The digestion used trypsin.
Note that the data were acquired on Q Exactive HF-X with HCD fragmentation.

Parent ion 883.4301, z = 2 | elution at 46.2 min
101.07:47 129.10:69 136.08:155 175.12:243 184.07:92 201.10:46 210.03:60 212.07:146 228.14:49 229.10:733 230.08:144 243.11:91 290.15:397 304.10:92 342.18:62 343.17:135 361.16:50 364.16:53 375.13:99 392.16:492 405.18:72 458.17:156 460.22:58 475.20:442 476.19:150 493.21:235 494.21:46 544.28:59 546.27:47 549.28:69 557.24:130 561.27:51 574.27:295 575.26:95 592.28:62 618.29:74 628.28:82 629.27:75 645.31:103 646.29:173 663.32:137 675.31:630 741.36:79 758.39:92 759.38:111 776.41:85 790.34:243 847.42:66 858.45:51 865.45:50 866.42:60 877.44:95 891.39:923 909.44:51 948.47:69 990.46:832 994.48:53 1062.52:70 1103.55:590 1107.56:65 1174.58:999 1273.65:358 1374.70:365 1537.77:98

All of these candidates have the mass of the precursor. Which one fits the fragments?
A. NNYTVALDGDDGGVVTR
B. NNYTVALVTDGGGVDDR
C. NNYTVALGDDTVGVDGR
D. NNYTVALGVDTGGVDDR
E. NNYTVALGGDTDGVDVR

NNYTVALVTDGGGVDDR, listed as B. Match counts for b and y ions: 12 for A, 19 for B, 12 for C, 16 for D and 12 for E.

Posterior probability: 99%
Peak labels: y1 = 175.12, y2 = 290.15, y3 = 405.18, y5 = 561.27, y6 = 618.29, y7 = 675.31, y8 = 790.34, y9 = 891.39, y10 = 990.46, y11 = 1103.55, y12 = 1174.58, y13 = 1273.65, y14 = 1374.70, y15 = 1537.77, b2 = 229.10, b3 = 392.16, b4 = 493.21, b5 = 592.28, b6 = 663.32, b2-NH3 = 212.07, b3-NH3 = 375.13, b4-H2O = 475.20, b5-H2O = 574.27, b6-H2O = 645.31, b6-NH3 = 646.29, b7-H2O = 758.39, b7-NH3 = 759.38, b8-NH3 = 858.45, a2 = 201.10, a3 = 364.16, internal-DGG = 230.08, imm(Y) = 136.08